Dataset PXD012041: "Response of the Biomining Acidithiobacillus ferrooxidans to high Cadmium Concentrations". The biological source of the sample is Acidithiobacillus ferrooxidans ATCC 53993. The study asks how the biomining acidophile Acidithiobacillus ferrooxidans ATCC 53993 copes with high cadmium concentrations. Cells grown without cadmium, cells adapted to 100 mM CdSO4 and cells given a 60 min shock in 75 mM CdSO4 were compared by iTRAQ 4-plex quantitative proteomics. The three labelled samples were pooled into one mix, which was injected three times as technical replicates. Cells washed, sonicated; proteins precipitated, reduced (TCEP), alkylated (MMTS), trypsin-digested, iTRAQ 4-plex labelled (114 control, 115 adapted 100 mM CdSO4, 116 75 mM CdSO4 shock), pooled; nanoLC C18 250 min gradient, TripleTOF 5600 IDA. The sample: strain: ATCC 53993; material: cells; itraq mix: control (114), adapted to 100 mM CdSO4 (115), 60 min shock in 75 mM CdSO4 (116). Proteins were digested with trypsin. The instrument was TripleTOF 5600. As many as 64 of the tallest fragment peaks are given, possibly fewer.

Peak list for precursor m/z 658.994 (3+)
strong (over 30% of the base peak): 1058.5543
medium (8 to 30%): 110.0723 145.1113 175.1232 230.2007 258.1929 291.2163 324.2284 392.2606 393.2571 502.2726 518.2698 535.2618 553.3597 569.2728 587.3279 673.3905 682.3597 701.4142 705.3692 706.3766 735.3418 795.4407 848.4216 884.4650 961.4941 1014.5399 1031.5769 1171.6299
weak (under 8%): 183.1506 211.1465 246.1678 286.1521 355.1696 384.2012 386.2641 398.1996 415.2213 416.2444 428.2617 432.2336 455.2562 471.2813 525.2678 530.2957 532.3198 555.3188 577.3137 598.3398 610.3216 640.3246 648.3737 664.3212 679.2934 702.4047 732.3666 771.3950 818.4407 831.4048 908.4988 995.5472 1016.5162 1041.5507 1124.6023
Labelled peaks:
569.2728: y4
110.0723: imm. H
258.1929: b1
682.3597: y5
795.4407: y6
230.2007: a1
995.5472: y8
679.2934: b5
286.1521: y2-18
1124.6023: y9
640.3246: y11-17^2+
Top hit: [iTRAQ4plex]-LGTC[Methylthio]NTAESLLIHQER, 90%
PTMs: an iTRAQ 4-plex tag on the N-terminus and methylthio (MMTS) blocking on C4 | Monoisotopic mass: 1973.9785 Da | Share of listed intensity explained: 14% | Bond coverage: 7 of 15 | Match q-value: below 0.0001 | Protein: Gamma-glutamyl phosphate reductase (proA, A0A2W1KJN2) | Residues: 255-270